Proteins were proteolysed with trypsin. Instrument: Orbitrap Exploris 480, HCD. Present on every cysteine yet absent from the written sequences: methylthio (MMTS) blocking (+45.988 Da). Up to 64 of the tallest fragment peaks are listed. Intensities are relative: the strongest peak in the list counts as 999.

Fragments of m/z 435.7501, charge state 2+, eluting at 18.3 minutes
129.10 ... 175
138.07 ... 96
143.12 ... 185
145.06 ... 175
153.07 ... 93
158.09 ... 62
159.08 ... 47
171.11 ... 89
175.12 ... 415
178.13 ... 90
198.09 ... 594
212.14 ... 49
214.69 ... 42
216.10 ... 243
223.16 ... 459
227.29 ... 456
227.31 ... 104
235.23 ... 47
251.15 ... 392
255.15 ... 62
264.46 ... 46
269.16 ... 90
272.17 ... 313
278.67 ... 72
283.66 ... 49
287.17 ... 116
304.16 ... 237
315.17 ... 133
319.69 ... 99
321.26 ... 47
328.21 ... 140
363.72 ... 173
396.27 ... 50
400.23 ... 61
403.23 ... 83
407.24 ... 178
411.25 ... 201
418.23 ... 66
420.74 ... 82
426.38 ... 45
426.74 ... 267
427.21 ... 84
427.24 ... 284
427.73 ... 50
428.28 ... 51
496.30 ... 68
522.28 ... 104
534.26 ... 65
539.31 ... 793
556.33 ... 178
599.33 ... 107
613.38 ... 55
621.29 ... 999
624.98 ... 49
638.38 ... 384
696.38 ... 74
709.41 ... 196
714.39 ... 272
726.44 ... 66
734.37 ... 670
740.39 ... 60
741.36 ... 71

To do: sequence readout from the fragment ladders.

At charge 2+, a precursor m/z of 435.7501 gives a neutral mass of 869.486 Da.

y ions in order from the C-terminus, measured from water plus a proton (19.018):
y1 175.12: +156.10 = R
y2 272.17: +97.05 = P
y3 428.28: +156.11 = R
y4 556.33: +128.05 = Q
y6 726.44: +170.11 = possibly A + V, or G + L/I
Delta (MH+ - last y): 144.05 = possibly G + S

b ladder, read from the N-terminal end, beginning with a proton (1.007):
b2 145.06: +144.05 = possibly G + S
b3 216.10: +71.04 = A
b4 315.17: +99.07 = V
b6 599.33: +284.16 = possibly Q + R
b7 696.38: +97.05 = P
From: last b ion; to: whole peptide (MH+ - H2O); difference: 156.10 = R

What the steps support is <gap 144.05>AVQRPR; they leave the rest open.

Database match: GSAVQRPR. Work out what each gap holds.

Gap 144.05 -> GS (144.053)
Its calculated mass is 869.483 Da, and the precursor gives 869.486.

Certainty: high
Assigned peaks:
y1: 175.12
y2: 272.17
y3: 428.28
y4: 556.33
y4^2+: 278.67
y5^2+: 328.21
y6: 726.44
y6^2+: 363.72
y7^2+: 407.24
b2: 145.06
b3: 216.10
b4: 315.17
b6: 599.33
b7: 696.38
y1-17: 158.09
y2-17: 255.15
y3-17: 411.25
y4-17: 539.31
y5-17: 638.38
y5-17^2+: 319.69
y6-17: 709.41
b3-18: 198.09
a4: 287.17
precursor-18^2+: 426.74
precursor-17^2+: 427.24
int(AV-28): 143.12
int(SA): 159.08
int(AV): 171.11